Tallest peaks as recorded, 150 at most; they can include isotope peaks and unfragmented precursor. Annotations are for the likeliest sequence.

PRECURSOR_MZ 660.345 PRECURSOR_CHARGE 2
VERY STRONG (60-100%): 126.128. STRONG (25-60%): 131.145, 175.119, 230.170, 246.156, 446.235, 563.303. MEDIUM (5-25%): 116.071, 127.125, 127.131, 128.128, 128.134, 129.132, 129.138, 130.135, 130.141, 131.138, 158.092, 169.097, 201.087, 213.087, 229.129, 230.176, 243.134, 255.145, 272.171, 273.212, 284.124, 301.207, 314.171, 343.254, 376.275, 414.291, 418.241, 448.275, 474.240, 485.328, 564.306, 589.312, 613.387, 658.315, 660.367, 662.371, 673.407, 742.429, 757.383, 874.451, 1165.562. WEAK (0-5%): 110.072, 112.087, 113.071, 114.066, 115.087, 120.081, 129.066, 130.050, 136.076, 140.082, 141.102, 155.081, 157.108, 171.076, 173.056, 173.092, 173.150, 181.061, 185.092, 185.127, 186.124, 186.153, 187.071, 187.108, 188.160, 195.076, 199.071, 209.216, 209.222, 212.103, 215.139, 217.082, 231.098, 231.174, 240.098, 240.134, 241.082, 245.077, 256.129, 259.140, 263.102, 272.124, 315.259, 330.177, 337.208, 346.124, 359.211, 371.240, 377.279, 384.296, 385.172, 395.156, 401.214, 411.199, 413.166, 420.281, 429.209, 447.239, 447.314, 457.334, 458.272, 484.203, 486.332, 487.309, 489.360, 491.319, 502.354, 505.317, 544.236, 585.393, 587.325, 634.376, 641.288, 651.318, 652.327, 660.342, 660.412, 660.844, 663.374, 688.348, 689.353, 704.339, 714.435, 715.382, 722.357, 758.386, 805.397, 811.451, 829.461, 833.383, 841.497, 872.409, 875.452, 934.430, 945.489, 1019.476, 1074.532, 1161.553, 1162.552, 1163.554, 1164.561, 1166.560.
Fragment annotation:
175.119 y1 +R
246.156 y2 +A
446.235 y4 +AE
658.315 y6 +PD
757.383 y7 +V
872.409 y8 +D
1019.476 y9 +F
301.207 b1 +[+229.1629]-A
448.275 b2 +F
563.303 b3 +D
662.371 b4 +V
874.451 b6 +PD
945.489 b7 +A
1074.532 b8 +E
157.108 y1-H2O
158.092 y1-NH3
229.129 y2-NH3
429.209 y4-NH3
544.236 y5-NH3
641.288 y6-NH3
273.212 a1
420.281 a2
634.376 a4
660.342 precursor^2
173.092 int(AE-CO)
185.092 int(PD-CO)
187.071 int(DA)
201.087 int(AE)
213.087 int(PD)
263.102 int(FD)
272.124 int(AEA)
284.124 int(PDA)
413.166 int(PDAE)
484.203 int(PDAEA)
112.087 imm R-NH3
120.081 imm F
230.170 intact tag
126.128 reporter ion
127.125 reporter ion
127.131 reporter ion
128.128 reporter ion
128.134 reporter ion
129.132 reporter ion
129.138 reporter ion
130.135 reporter ion
130.141 reporter ion
131.138 reporter ion
131.145 reporter ion
231.174 intact tag M+1
447.239 y4 M+1
564.306 b3 M+1
660.844 precursor^2 M+1
663.374 b4 M+1
758.386 y7 M+1
875.452 b6 M+1
Rank 1: [+229.1629]-AFDVPDAEAR - 99%
Calculated mass: 1318.6720 Da | Cleavages seen: 8 of 9 | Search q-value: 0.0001 | Source protein: Chloride channel CLIC-like protein 1 (CLCC1, Q96S66) | Location: 444-453 | Protein's organism: Homo sapiens | Precursor neutral mass: 1318.675 Da | Order taken from the database: P5-D6

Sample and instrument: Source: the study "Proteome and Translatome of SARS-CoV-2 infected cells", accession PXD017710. Sample from Homo sapiens. Experimental condition: run type: fraction series; material: cells; fraction: 1. Enzymatic digestion was performed using trypsin. Which instrument and fragmentation? Q Exactive HF and HCD.